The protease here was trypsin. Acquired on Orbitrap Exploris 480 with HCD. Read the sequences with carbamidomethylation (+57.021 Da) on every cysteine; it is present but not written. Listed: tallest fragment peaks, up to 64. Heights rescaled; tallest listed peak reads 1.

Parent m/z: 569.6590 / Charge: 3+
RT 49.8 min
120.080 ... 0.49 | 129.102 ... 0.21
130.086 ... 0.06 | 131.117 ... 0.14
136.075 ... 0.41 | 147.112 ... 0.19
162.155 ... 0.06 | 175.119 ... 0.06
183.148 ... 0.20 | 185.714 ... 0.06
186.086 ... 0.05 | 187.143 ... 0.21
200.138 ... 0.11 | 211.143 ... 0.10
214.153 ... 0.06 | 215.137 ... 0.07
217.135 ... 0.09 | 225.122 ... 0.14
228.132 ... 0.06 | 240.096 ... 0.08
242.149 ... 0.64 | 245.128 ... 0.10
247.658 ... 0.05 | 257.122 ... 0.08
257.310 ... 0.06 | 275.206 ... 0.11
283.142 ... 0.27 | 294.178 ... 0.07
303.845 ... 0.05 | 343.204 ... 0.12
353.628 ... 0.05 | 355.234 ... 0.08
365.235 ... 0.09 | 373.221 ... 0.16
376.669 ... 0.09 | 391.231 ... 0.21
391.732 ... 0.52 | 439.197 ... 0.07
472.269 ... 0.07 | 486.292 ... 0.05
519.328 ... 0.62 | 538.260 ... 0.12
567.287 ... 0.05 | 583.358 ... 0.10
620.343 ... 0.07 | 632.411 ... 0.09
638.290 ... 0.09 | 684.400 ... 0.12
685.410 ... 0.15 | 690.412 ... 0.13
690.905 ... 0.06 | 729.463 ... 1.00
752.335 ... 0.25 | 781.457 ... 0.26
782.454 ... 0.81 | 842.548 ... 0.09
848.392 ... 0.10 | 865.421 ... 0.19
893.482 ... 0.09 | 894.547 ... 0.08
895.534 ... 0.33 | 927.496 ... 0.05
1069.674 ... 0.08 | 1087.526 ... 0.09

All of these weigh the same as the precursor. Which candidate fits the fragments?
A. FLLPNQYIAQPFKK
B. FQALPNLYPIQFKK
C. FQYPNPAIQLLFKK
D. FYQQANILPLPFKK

Final answer: D, FYQQANILPLPFKK. The b and y ions that match come to 3 for A, 2 for B, 3 for C and 12 for D.

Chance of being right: 99%
Labelled peaks: immonium F = 120.080 | y1-H2O = 129.102 | y1-NH3 = 130.086 | immonium Y = 136.075 | y1 = 147.112 | LP-CO internal = 183.148 | AN internal = 186.086 | NI-CO internal = 200.138 | LP internal = 211.143 | NI internal = 228.132 | PF internal = 245.128 | QQ internal = 257.122 | y2 = 275.206 | a2 = 283.142 | y6++ = 365.235 | PFK internal = 373.221 | b3 = 439.197 | y4 = 519.328 | PLPFK internal = 583.358 | y5 = 632.411 | b5 = 638.290 | y6 = 729.463 | b6 = 752.335 | y7 = 842.548 | b7-NH3 = 848.392 | b7 = 865.421 | y9 = 1069.674